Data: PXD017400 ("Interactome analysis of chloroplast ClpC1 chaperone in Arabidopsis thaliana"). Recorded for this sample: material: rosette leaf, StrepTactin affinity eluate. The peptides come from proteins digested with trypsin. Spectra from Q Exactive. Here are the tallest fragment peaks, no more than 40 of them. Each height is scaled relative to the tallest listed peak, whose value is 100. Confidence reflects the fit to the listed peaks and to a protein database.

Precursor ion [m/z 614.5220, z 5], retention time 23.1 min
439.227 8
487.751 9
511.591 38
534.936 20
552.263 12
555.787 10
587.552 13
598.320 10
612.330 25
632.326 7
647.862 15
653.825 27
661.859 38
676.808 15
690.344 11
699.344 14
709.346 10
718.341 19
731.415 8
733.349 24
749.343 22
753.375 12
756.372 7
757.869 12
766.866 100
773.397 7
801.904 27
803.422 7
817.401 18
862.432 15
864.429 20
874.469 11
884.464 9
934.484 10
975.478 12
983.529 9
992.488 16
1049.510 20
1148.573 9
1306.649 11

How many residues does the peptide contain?
28 residues in total.

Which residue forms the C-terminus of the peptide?
It is lysine (K).

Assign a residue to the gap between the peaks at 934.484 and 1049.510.
The gap equals 115.026 and corresponds to aspartate (D), which has a residue mass of 115.027.

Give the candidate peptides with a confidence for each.
* HTEALFGKPEIVITPEGTVDSSKDEQIK | almost certain, 99%

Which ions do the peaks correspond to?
{"511.59": "y14+++", "555.79": "b10++", "612.33": "b11++", "632.33": "y5", "653.83": "y12++", "661.86": "b12++", "699.34": "b6", "709.35": "y13-H2O++", "718.34": "y13++", "756.37": "b7", "757.87": "y14-H2O++", "766.87": "y14++", "817.40": "y15++", "884.46": "b8", "934.48": "y8", "1049.51": "y9", "1148.57": "y10", "1306.65": "y12"}